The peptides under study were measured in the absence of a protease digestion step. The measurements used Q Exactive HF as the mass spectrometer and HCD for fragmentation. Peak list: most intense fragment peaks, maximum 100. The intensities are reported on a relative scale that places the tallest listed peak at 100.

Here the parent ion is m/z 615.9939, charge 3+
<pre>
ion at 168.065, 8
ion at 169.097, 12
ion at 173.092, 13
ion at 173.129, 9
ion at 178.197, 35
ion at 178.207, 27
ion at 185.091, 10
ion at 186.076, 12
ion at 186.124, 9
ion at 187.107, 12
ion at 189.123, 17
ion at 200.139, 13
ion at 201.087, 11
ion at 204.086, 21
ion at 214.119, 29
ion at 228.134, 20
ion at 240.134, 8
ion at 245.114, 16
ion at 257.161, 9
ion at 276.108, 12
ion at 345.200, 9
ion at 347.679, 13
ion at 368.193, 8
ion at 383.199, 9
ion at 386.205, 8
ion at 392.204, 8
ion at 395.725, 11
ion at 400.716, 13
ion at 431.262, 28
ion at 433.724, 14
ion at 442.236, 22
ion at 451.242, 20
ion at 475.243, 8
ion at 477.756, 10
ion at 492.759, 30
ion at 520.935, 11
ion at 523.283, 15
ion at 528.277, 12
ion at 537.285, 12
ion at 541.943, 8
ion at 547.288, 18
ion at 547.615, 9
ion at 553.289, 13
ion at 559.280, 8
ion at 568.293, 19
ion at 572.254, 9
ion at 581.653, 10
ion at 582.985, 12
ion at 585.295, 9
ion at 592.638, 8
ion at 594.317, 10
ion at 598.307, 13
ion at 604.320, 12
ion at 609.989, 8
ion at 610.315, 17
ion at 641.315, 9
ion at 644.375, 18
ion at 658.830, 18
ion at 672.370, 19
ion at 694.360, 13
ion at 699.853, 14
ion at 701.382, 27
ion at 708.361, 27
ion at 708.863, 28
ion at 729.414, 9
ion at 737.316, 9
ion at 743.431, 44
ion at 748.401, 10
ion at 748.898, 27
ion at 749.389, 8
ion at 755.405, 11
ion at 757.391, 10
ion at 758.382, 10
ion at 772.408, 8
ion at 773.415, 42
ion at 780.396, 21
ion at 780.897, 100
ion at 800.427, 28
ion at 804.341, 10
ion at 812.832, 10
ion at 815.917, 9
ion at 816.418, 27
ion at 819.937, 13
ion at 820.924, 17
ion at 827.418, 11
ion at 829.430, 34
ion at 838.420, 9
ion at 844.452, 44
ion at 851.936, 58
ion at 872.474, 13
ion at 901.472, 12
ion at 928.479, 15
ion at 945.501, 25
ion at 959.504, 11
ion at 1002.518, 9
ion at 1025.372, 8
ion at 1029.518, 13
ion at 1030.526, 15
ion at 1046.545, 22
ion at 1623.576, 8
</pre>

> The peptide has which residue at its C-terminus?
Glycine [G].

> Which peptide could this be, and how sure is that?
KGAKDTAQTTAENVKNLG
Assignment confidence: confident, 99%

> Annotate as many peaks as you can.
169.097 b2-NH3, 186.124 b2, 189.123 y2, 240.134 b3-NH3, 257.161 b3, 392.204 b8-NH3++, 400.716 b8++, 431.262 y4, 442.236 b9-H2O++, 451.242 b9++, 492.759 b10-H2O++, 528.277 b11-H2O++, 537.285 b11++, 609.989 precursor-H2O+++, 610.315 precursor-NH3+++, 644.375 y6, 658.830 b13++, 672.370 b7, 699.853 b14-NH3++, 708.361 b14++, 708.863 b14++ 13C, 755.405 y7-H2O, 772.408 b15++, 773.415 y7, 800.427 b8, 820.924 b16-NH3++, 829.430 b16++, 844.452 y8, 901.472 b9, 928.479 y9-NH3, 945.501 y9, 1002.518 b10, 1029.518 y10-NH3, 1030.526 y10-NH3 13C, 1046.545 y10

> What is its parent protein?
Uncharacterized protein (LOC112285801, A9SSU4), residues 47 to 64.

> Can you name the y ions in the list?
y2, y4, y6, y7, y8, y9 and y10.

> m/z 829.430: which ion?
At m/z 829.430: b16++, corresponding to the first 16 residues (KGAKDTAQTTAENVKN), charge 2+.